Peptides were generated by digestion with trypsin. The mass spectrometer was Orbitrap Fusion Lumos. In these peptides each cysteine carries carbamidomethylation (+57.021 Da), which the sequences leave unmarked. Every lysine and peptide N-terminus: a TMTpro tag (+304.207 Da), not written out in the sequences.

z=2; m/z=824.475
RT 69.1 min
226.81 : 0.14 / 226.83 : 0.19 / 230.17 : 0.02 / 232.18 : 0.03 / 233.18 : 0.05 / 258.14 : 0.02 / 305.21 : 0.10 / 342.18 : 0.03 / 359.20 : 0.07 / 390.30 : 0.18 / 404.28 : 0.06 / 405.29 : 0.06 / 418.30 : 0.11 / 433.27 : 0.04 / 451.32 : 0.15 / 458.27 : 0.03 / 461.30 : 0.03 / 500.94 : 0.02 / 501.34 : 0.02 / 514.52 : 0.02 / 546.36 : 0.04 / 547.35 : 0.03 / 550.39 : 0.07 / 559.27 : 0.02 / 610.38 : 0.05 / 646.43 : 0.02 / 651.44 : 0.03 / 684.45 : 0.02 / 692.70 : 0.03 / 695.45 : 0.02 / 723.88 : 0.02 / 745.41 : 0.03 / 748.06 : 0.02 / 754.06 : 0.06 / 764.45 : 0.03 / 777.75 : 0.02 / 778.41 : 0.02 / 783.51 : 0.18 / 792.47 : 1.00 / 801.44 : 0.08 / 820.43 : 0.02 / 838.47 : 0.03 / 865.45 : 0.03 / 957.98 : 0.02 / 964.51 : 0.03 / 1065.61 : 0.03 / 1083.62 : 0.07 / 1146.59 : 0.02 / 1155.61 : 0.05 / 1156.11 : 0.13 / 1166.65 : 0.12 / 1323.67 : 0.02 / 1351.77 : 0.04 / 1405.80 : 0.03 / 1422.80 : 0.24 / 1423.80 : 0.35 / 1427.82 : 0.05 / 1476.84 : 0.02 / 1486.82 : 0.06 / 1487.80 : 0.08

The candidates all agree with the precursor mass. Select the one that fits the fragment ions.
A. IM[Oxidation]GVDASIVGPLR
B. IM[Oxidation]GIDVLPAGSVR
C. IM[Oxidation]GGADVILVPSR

Selected: C, IM[Oxidation]GGADVILVPSR. For the b and y ions, the match counts are 2 for A, 2 for B and 8 for C.

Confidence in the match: near certain
Identified fragments: {"y3 +PSR": 359.20, "y4 +V": 458.27, "y6 +IL": 684.45, "y7 +V": 783.51, "y11": 1083.62, "b1 +I": 418.30, "b6": 865.45, "b7 +V": 964.51, "y3-NH3": 342.18, "y11-H2O": 1065.61, "y12-CH4SO": 1166.65, "b2-CH4SO": 501.34, "b6-CH4SO": 801.44, "a1": 390.30, "precursor-CH4SO(2+)": 792.47, "tag ion": 305.21}